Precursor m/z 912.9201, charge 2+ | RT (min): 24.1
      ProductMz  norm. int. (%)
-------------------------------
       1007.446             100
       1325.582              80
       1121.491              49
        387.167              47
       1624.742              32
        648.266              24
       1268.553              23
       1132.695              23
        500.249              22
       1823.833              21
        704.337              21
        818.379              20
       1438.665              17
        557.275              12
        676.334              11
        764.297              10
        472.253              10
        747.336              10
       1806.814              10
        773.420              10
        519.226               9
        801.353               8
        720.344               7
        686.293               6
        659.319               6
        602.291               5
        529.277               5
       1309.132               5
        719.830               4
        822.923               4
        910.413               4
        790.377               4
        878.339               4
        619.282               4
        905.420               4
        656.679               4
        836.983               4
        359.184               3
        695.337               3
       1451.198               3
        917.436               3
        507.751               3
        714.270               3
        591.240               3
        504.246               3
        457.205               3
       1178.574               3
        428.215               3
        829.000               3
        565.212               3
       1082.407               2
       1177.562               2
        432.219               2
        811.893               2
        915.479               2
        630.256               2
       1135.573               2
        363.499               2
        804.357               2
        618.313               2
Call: AEWLGFNPYVEC(cam)DPK (confidence 0.99)
Modified residues: carbamidomethylation on C12; Formula: C84H117N19O25S; Monoisotopic mass: 1823.8189 Da; Share of listed intensity explained: 73%; Cleavages seen: 10 of 14; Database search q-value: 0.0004
Peak assignments: 387.167 = b3, 472.253 = a4, 500.249 = b4, 519.226 = y4, 529.277 = a5, 557.275 = b5, 630.256 = y5-H2O, 648.266 = y5, 704.337 = b6, 719.830 = y12 2+, 747.336 = y6, 801.353 = b7-NH3, 804.357 = y13-NH3 2+, 818.379 = b7, 910.413 = y7, 1007.446 = y8, 1121.491 = y9, 1177.562 = b10, 1178.574 = b10 13C, 1268.553 = y10, 1325.582 = y11, 1438.665 = y12, 1624.742 = y13

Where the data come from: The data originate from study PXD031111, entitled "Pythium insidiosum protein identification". Origin (species): Pythium sp. PV So7. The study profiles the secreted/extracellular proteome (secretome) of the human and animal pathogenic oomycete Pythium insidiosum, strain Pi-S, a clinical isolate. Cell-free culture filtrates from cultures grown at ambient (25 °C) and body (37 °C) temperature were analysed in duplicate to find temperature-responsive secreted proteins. The sample: strain: Pi-S; material: cell-free culture filtrate; medium: Sabouraud dextrose broth; time: 7 days; treatment: 37 °C (body temperature). The digestion used trypsin. Instrument | Bruker Daltonics micrOTOF series.